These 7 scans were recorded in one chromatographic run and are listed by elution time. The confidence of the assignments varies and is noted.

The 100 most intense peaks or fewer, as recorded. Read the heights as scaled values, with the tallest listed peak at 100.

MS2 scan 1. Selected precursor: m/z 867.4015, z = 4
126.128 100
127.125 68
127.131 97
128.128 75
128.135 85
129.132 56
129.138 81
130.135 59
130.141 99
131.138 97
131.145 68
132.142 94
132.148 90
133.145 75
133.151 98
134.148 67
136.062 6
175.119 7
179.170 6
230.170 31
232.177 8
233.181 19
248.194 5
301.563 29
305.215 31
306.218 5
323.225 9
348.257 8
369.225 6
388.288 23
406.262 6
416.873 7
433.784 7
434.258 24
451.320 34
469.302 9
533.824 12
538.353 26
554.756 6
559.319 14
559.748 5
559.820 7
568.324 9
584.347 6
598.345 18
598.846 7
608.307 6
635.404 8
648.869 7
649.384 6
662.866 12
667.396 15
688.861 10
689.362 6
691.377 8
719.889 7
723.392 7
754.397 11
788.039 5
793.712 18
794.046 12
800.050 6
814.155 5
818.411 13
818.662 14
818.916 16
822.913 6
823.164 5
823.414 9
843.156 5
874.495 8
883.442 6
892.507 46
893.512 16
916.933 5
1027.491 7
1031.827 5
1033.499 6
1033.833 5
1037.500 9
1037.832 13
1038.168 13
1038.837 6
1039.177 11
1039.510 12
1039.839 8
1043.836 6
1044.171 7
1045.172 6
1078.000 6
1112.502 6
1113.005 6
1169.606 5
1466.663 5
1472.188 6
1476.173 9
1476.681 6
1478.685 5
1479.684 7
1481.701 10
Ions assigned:
reporter ion: 126.13
reporter ion: 127.13
reporter ion: 127.13
reporter ion: 128.13
reporter ion: 128.14
reporter ion: 129.13
reporter ion: 129.14
reporter ion: 130.14
reporter ion: 130.14
reporter ion: 131.14
reporter ion: 131.15
reporter ion: 132.14
reporter ion: 132.15
reporter ion: 133.15
reporter ion: 133.15
reporter ion: 134.15
cleaved tag: 305.22
cleaved tag 13C: 306.22
a1: 406.26
b2²⁺: 433.78
b1: 434.26
y1: 451.32
b3²⁺: 469.30
b4²⁺: 533.82
y2: 538.35
y7-H3PO4²⁺: 559.32
y7-H3PO4²⁺ 13C: 559.82
b5²⁺: 598.35
b5²⁺ 13C: 598.85
y7²⁺: 608.31
y3-H2O: 649.38
b6²⁺: 662.87
y3: 667.40
y10-H3PO4²⁺: 688.86
y10-H3PO4²⁺ 13C: 689.36
b7²⁺: 691.38
b8²⁺: 719.89
b9-H3PO4²⁺: 754.40
b10-H3PO4²⁺: 818.92
y5-H2O: 874.50
b11-H3PO4²⁺: 883.44
y5: 892.51
y5 13C: 893.51
Putative peptide: (tmtpro)-EK(tmtpro)AEEEGGS(ph)EEEGSDRS(ph)PQESK(tmtpro)
Assignment confidence: 99%
Error: +3.6 ppm
Neutral mass: 3465.577 Da

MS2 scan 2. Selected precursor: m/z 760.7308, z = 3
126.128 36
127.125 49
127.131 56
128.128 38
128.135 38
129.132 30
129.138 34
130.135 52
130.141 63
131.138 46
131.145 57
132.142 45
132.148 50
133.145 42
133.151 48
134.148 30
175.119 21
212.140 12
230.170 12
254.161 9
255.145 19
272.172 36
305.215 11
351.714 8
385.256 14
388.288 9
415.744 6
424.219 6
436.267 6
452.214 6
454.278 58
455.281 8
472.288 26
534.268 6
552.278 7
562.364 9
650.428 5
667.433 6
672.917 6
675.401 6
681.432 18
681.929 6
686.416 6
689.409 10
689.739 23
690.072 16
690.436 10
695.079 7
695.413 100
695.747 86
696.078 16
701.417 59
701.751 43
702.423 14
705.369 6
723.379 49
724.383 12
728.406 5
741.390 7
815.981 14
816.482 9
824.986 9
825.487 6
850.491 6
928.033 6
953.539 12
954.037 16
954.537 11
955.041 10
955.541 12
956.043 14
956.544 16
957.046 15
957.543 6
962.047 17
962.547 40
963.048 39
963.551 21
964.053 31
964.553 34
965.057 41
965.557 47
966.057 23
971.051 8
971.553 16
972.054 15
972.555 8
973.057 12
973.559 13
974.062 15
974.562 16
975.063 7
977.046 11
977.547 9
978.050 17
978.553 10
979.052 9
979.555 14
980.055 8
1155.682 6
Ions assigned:
reporter ion: 126.13
reporter ion: 127.13
reporter ion: 127.13
reporter ion: 128.13
reporter ion: 128.14
reporter ion: 129.13
reporter ion: 129.14
reporter ion: 130.14
reporter ion: 130.14
reporter ion: 131.14
reporter ion: 131.15
reporter ion: 132.14
reporter ion: 132.15
reporter ion: 133.15
reporter ion: 133.15
reporter ion: 134.15
y1: 175.12
y2-H2O: 254.16
y2-NH3: 255.15
y2: 272.17
cleaved tag: 305.22
b4-H3PO4²⁺: 351.71
y3: 385.26
b5-H3PO4²⁺: 415.74
y4-H3PO4: 454.28
y4-H3PO4 13C: 455.28
b2: 562.36
b7-H3PO4²⁺: 681.43
b7-H3PO4²⁺ 13C: 681.93
y7-H3PO4: 723.38
y7-H3PO4 13C: 724.38
b10-H3PO4²⁺: 815.98
b10-H3PO4²⁺ 13C: 816.48
y8-H3PO4: 1155.68
Putative peptide: (tmtpro)-TRAS(ph)QVK(tmtpro)PGDS(ph)LPR
Assignment confidence: 99%
Error: +0.9 ppm
Neutral mass: 2279.171 Da

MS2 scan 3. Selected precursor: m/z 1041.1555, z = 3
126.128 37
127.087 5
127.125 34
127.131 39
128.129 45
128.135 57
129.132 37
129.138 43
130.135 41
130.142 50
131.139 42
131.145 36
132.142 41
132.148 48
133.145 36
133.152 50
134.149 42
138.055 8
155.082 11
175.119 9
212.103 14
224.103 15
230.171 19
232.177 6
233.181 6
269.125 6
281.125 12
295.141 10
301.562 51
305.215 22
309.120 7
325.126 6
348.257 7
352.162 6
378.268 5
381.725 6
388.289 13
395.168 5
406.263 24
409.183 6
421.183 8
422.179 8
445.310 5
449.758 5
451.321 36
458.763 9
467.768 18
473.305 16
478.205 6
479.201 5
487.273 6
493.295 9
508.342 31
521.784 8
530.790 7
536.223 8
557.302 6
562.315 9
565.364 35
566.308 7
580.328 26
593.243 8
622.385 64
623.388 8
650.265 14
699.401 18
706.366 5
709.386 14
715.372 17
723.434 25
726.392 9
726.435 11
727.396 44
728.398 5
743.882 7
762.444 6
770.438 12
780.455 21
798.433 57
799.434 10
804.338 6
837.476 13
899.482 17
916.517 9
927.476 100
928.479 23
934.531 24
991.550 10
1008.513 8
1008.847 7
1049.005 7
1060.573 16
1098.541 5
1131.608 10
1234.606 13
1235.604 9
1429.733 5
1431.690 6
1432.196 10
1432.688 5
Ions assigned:
reporter ion: 126.13
PG-CO internal: 127.09
reporter ion: 127.13
reporter ion: 127.13
reporter ion: 128.13
reporter ion: 128.14
reporter ion: 129.13
reporter ion: 129.14
reporter ion: 130.14
reporter ion: 130.14
reporter ion: 131.14
reporter ion: 131.15
reporter ion: 132.14
reporter ion: 132.15
reporter ion: 133.15
reporter ion: 133.15
reporter ion: 134.15
PG internal: 155.08
PGG internal: 212.10
PGGG internal: 269.13
cleaved tag: 305.22
a1: 378.27
y6-H2O²⁺: 381.73
b1: 406.26
y1: 451.32
y8-H2O²⁺: 458.76
y8²⁺: 467.77
y9-H2O²⁺: 487.27
b2: 493.30
y2: 508.34
y10-H3PO4²⁺: 530.79
b3-H2O: 562.32
y3: 565.36
y11-H3PO4²⁺: 566.31
b3: 580.33
y4: 622.39
y4 13C: 623.39
a4: 699.40
b4-H2O: 709.39
y15-H3PO4²⁺: 715.37
y5: 723.43
b4: 727.40
b4 13C: 728.40
y16-H3PO4²⁺: 743.88
y6-H2O: 762.44
a5: 770.44
y6: 780.46
b5: 798.43
b5 13C: 799.43
y7: 837.48
a6: 899.48
y8-H2O: 916.52
b6: 927.48
b6 13C: 928.48
y8: 934.53
y9: 991.55
y26-H3PO4²⁺: 1049.01
y10-H3PO4: 1060.57
y11-H3PO4: 1131.61
b11-H2O: 1234.61
b11-H2O 13C: 1235.60
y15-H3PO4: 1429.73
Putative peptide: (tmtpro)-TSSFAEPGGGGGGGGGGPGGSAS(ph)GPGGTGGGK(tmtpro)
Assignment confidence: 98%
Error: +1.7 ppm
Neutral mass: 3120.445 Da

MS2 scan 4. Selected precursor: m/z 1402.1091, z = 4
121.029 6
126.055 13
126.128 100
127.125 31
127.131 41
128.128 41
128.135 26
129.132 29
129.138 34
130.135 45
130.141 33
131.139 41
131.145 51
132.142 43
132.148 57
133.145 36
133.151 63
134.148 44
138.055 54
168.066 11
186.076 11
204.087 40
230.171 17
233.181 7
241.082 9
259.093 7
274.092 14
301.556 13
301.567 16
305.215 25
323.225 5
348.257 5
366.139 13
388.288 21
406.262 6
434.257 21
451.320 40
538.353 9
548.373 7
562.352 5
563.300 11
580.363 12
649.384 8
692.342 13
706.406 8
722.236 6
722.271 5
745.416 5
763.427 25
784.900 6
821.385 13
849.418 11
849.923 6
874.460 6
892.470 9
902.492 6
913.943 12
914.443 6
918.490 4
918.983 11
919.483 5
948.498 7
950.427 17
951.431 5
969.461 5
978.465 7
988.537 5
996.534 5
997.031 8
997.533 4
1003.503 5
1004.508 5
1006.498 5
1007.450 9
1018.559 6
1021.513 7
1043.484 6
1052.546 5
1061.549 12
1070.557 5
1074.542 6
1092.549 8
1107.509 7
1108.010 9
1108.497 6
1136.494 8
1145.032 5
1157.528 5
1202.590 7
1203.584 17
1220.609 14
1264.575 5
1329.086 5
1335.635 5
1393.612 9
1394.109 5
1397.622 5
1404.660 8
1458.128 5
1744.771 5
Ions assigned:
reporter ion: 126.13
reporter ion: 127.13
reporter ion: 127.13
reporter ion: 128.13
reporter ion: 128.14
reporter ion: 129.13
reporter ion: 129.14
reporter ion: 130.14
reporter ion: 130.14
reporter ion: 131.14
reporter ion: 131.15
reporter ion: 132.14
reporter ion: 132.15
reporter ion: 133.15
reporter ion: 133.15
reporter ion: 134.15
cleaved tag: 305.22
a1: 406.26
b1: 434.26
y1: 451.32
y2-H2O: 562.35
b2: 563.30
y2: 580.36
y3-H3PO4: 649.38
b3: 692.34
y4-H3PO4: 706.41
y5-H3PO4: 763.43
b8²⁺: 784.90
b4: 821.39
b9²⁺: 849.42
b9²⁺ 13C: 849.92
y6-H3PO4: 892.47
b10²⁺: 913.94
b10²⁺ 13C: 914.44
b5: 950.43
b5 13C: 951.43
b11-H2O²⁺: 969.46
b11²⁺: 978.47
b6: 1007.45
y7-H3PO4: 1021.51
y8-H3PO4: 1092.55
b13²⁺: 1107.51
b13²⁺ 13C: 1108.01
a7: 1108.50
b7: 1136.49
y9-H3PO4: 1220.61
b16²⁺: 1264.58
b17²⁺: 1329.09
y10-H3PO4: 1335.64
b18²⁺: 1393.61
b18²⁺ 13C: 1394.11
b19²⁺: 1458.13
Putative peptide: (tmtpro)-EEEEEGEK(tmtpro)EEEEEGQEEEEEEDEGVK(tmtpro)S(ph)DQAEEGGS(ph)EK(tmtpro)
Assignment confidence: 99%
Error: +1.5 ppm
Neutral mass: 5604.407 Da

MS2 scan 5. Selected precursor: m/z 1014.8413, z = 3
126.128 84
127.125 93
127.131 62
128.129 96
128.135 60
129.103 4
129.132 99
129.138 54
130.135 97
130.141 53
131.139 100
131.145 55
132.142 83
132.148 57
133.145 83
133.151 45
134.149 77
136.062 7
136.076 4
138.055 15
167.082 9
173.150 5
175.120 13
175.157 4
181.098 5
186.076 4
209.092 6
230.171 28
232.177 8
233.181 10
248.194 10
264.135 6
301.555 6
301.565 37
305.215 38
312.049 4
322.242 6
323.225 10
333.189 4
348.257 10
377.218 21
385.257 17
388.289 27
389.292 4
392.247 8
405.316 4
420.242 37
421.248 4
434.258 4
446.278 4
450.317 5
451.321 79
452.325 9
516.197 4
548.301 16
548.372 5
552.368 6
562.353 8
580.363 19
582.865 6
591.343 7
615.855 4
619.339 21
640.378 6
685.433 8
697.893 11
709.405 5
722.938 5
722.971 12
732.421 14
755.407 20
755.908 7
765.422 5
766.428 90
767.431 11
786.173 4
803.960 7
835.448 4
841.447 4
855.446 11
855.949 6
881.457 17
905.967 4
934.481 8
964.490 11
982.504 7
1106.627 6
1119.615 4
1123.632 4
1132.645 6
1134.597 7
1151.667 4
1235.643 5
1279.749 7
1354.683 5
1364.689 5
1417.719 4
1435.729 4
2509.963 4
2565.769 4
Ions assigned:
reporter ion: 126.13
reporter ion: 127.13
reporter ion: 127.13
reporter ion: 128.13
reporter ion: 128.14
reporter ion: 129.13
reporter ion: 129.14
reporter ion: 130.14
reporter ion: 130.14
reporter ion: 131.14
reporter ion: 131.15
reporter ion: 132.14
reporter ion: 132.15
reporter ion: 133.15
reporter ion: 133.15
reporter ion: 134.15
cleaved tag: 305.22
a1: 392.25
b1: 420.24
b1 13C: 421.25
y1: 451.32
y1 13C: 452.33
b2: 548.30
y2-H2O: 562.35
y2: 580.36
b5²⁺: 582.87
a3: 591.34
b3: 619.34
b6²⁺: 640.38
b7²⁺: 697.89
y3: 709.41
b4: 732.42
b8²⁺: 755.41
b8²⁺ 13C: 755.91
y4: 766.43
y4 13C: 767.43
b10²⁺: 855.45
b10²⁺ 13C: 855.95
y5: 881.46
b11²⁺: 905.97
b12²⁺: 934.48
y6-H3PO4: 964.49
b13-NH3²⁺: 982.50
y8-H3PO4: 1134.60
y9-H3PO4: 1235.64
b6: 1279.75
y10-H3PO4: 1364.69
y11-H3PO4: 1435.73
Putative peptide: (tmtpro)-DQALK(tmtpro)DDDAETGLT(ph)DGEEK(tmtpro)
Assignment confidence: 98%
Error: +4.0 ppm
Neutral mass: 3041.502 Da

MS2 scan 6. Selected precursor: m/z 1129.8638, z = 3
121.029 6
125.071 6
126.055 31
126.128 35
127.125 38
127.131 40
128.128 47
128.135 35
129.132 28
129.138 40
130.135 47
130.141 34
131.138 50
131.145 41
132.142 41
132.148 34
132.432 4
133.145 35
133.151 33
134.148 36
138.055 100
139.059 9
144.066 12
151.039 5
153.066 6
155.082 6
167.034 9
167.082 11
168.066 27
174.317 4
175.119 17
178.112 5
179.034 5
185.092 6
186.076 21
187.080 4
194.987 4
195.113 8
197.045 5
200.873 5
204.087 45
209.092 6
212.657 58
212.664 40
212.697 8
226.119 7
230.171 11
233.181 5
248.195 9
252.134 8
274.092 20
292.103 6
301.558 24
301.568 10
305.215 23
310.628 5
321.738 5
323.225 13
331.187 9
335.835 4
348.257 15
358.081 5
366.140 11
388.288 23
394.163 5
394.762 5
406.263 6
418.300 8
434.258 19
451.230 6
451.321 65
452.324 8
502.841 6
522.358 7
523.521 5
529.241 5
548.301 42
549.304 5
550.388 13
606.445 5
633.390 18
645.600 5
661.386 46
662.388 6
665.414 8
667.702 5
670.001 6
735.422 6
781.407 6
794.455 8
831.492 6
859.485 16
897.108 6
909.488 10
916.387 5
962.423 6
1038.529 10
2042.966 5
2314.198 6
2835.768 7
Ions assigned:
reporter ion: 126.13
reporter ion: 127.13
reporter ion: 127.13
reporter ion: 128.13
reporter ion: 128.14
reporter ion: 129.13
reporter ion: 129.14
reporter ion: 130.14
reporter ion: 130.14
reporter ion: 131.14
reporter ion: 131.15
reporter ion: 132.14
reporter ion: 132.15
reporter ion: 133.15
reporter ion: 133.15
reporter ion: 134.15
cleaved tag: 305.22
a1: 406.26
b1: 434.26
y1: 451.32
y1 13C: 452.32
b2: 548.30
b2 13C: 549.30
y2: 550.39
a3: 633.39
b3: 661.39
b3 13C: 662.39
y3: 665.41
y4: 794.46
a5: 831.49
b5: 859.49
y5: 909.49
y6: 1038.53
Putative peptide: (tmtpro)-ENIPTPALES(ph)TES(ph)SNTTIEDEDVK(tmtpro)
Assignment confidence: 10%
Could also be: (tmtpro)-ENIPTPALES(ph)TESS(ph)NTTIEDEDVK(tmtpro) (confidence 10%); (tmtpro)-ENIPTPALES(ph)TESSNT(ph)TIEDEDVK(tmtpro) (confidence 5%); (tmtpro)-ENIPTPALES(ph)T(ph)ESSNTTIEDEDVK(tmtpro) (confidence 5%); another sequence or form (confidence 70%)
These differ only in where the modification sits.
Neutral mass: 3386.570 Da

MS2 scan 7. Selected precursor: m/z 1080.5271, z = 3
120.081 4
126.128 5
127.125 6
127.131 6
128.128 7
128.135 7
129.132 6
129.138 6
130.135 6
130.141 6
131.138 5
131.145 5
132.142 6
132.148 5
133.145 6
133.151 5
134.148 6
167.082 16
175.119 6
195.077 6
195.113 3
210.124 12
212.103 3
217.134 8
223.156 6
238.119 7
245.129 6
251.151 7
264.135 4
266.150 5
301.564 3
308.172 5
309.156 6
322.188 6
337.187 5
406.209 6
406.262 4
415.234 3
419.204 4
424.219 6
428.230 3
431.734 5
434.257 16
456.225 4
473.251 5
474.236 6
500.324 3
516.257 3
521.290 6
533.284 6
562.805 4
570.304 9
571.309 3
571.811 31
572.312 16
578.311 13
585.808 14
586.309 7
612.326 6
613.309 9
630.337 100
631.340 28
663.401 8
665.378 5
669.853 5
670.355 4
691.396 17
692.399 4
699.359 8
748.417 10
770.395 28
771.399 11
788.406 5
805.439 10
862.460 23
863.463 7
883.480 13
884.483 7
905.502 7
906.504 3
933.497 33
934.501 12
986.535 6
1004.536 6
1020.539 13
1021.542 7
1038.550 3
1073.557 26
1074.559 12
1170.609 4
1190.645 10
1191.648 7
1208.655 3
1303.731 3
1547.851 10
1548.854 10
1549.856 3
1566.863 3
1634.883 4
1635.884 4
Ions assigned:
F immonium: 120.08
reporter ion: 126.13
reporter ion: 127.13
reporter ion: 127.13
reporter ion: 128.13
reporter ion: 128.14
reporter ion: 129.13
reporter ion: 129.14
reporter ion: 130.14
reporter ion: 130.14
reporter ion: 131.14
reporter ion: 131.15
reporter ion: 132.14
reporter ion: 132.15
reporter ion: 133.15
reporter ion: 133.15
reporter ion: 134.15
y1: 175.12
PP internal: 195.11
PN internal: 212.10
PF-CO internal: 217.13
LH-CO internal: 223.16
PF internal: 245.13
LH internal: 251.15
PPA internal: 266.15
GLH internal: 308.17
PPN internal: 309.16
y2: 322.19
PPAA internal: 337.19
a1: 406.26
PFLG internal: 415.23
y3-NH3: 419.20
PPAAS internal: 424.22
b1: 434.26
PPNF internal: 456.23
y4-NH3: 516.26
b2: 521.29
y4: 533.28
b3: 578.31
y5-NH3: 613.31
y5: 630.34
y5 13C: 631.34
a4: 663.40
PFLGLH internal: 665.38
b4: 691.40
b4 13C: 692.40
y6-H3PO4: 699.36
b5: 748.42
y7-H3PO4: 770.40
y7-H3PO4 13C: 771.40
b6: 805.44
b7: 862.46
b7 13C: 863.46
y8-H3PO4: 883.48
y8-H3PO4 13C: 884.48
a8: 905.50
a8 13C: 906.50
b8: 933.50
b8 13C: 934.50
b9: 1004.54
y9-H3PO4: 1020.54
y9-H3PO4 13C: 1021.54
b10-H3PO4: 1073.56
b10-H3PO4 13C: 1074.56
b11-H3PO4: 1170.61
y11-H3PO4: 1190.65
y11-H3PO4 13C: 1191.65
y12-H3PO4: 1303.73
y14-H3PO4: 1547.85
y14-H3PO4 13C: 1548.85
y14-H3PO4 13C2: 1549.86
y15-H3PO4: 1634.88
y15-H3PO4 13C: 1635.88
Putative peptide: (tmtpro)-ESGLGGGAAS(ph)PPAASPFLGLHIAS(ph)PPNFR
Assignment confidence: 98%
Error: +1.7 ppm
Neutral mass: 3238.559 Da

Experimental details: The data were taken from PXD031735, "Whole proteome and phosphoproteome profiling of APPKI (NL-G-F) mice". Organism(s): Mus musculus. Sample details: material: brain. Digested with trypsin. For these measurements the instrument was Q Exactive HF and fragmentation was done by HCD.